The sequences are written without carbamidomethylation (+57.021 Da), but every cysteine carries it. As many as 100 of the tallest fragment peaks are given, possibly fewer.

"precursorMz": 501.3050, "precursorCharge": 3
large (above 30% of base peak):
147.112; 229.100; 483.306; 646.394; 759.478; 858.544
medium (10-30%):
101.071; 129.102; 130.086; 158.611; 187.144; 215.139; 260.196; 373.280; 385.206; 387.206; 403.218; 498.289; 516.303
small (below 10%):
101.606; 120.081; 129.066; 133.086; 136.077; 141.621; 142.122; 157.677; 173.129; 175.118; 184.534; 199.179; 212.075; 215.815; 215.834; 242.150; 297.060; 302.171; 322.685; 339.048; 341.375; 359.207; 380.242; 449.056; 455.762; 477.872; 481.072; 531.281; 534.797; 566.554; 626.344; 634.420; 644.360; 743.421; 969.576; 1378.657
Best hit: IVHGPRVPWSLLK, probability 90%
Chemical formula: C72H116N20O15 | Mass error: +0.2 ppm | Share of listed intensity explained: 47% | Backbone bonds with an ion: 5 of 12 | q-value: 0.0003 | Organism: Homo sapiens | Stretches of unproven order: I1-V7, W9-S10
Fragment ions:
| m/z | ion |
|---|---|
| 129.102 | y1-H2O |
| 130.086 | y1-NH3 |
| 147.112 | y1 |
| 187.144 | y3++ |
| 260.196 | y2 |
| 373.280 | y3 |
| 380.242 | b7++ |
| 387.206 | internal WSL |
| 646.394 | y5 |
| 759.478 | b7 |

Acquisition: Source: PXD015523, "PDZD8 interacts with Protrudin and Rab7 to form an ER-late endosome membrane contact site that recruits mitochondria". The sample was sourced from Homo sapiens. Recorded for this sample: strain: HCT116; material: cells; treatment: DSP crosslinking; extract: immunoprecipitation, on-bead tryptic digest. Enzyme: trypsin. The spectra were recorded on Q Exactive Plus. The peak lists were processed by MaxQuant, which moves fragments of known charge to their 1+ m/z.